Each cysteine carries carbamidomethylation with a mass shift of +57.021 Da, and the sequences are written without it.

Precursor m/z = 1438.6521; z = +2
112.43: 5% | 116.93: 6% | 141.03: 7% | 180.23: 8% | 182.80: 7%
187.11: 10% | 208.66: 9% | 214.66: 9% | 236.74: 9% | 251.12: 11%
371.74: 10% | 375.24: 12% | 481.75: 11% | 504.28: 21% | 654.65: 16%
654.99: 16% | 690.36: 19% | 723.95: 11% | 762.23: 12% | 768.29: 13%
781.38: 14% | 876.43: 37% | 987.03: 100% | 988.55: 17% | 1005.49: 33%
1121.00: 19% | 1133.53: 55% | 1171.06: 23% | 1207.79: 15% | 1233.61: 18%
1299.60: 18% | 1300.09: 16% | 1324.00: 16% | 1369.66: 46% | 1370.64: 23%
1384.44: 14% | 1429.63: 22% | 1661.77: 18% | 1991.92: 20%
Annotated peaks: 375.24 y3 +LSR, 504.28 y4 +E, 690.36 y5 +W, 876.43 y6 +W, 1005.49 y7 +E, 1133.53 y8 +Q, 1369.66 y10 +HV, 1661.77 y12 +YQ(deam), 1991.92 y15 +GSW, 1171.06 y18++ +VSY, 1299.60 y21++ +AGE, 251.12 a2, 1429.63 parent-H2O++, 187.11 internal-VS
Proposed peptide: FMAGEVSYGSWYQ(deam)HVQEWWELSR
Chance of being right: 45%
Other possibilities: FMAGEVSYGSWYQHVQ(deam)EWWELSR (confidence 25%); FMAGEVSYGSWYQHVQEWWELSR picked at isotope +1 (confidence 15%)
Observed mass: 2875.290 Da

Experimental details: Organism(s): Homo sapiens. Protease used: trypsin. The technique used to fragment the peptides was HCD.